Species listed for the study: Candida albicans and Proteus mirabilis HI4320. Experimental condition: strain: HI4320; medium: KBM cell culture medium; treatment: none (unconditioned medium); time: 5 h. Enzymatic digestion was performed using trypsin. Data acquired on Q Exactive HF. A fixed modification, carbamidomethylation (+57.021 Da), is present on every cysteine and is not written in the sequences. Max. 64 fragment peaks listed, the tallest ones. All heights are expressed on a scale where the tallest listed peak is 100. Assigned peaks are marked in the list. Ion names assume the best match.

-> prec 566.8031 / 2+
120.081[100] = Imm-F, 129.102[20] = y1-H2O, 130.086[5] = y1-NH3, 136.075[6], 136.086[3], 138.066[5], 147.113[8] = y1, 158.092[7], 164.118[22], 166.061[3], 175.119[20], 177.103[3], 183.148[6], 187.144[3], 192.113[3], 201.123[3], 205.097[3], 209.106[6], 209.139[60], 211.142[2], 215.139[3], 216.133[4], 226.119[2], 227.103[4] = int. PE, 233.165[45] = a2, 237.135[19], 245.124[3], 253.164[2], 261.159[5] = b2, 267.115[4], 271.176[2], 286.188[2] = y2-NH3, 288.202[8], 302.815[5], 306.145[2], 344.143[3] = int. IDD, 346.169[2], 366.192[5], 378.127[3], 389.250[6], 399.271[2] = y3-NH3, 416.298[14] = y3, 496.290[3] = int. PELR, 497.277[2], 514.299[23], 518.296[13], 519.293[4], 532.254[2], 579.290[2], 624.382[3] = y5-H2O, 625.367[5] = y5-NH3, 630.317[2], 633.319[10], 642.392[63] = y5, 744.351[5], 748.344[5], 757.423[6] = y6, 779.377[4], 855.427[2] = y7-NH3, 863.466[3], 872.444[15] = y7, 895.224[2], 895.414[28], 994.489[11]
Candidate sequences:
1) FIDDPELRK [99%]
Molecular formula: C51H81N13O16; Calculated monoisotopic mass: 1131.5924 Da; Error: -0.7 ppm; Source protein: DNA topoisomerase (traE, B1VJ64); Location: 507-515; Observed mass: 1131.592 Da; Order taken from the database: F1-I2, P5-E6, L7-R8
Likely interfering peptide: HVFDDETLR/2 at m/z 566.28, with y1 = 175.119; b2 = 237.135; y2 = 288.202; y3 = 389.250; y4 = 518.296; y5 = 633.319; y6 = 748.344; y7 = 895.414; y8 = 994.489